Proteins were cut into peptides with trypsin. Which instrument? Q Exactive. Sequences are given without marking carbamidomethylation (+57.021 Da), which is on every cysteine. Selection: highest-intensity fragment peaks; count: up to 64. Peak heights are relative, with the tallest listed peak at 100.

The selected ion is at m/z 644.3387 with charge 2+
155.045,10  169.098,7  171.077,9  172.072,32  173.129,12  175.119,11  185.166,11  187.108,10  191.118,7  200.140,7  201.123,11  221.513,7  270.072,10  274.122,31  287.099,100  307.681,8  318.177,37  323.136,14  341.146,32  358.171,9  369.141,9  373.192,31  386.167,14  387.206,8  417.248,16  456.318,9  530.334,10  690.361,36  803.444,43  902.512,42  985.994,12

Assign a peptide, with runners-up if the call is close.
#1 GNDVVICLVGNK 99%

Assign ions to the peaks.
mz,ion
155.045,b2-NH3
172.072,b2
270.072,b3-NH3
274.122,internal IC
287.099,b3
318.177,y3
358.171,a4
369.141,b4-NH3
373.192,internal VIC
386.167,b4
387.206,internal ICL
417.248,y4
530.334,y5
690.361,y6
803.444,y7
902.512,y8

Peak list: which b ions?
b2, b3 and b4.

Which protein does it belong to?
Uncharacterized protein (Rab6, B7G312, Phaeodactylum tricornutum), residues 136 to 147 (shared; other genes: 2).

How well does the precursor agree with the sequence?
By calculation the m/z is 644.3399, which means an error of -1.9 ppm.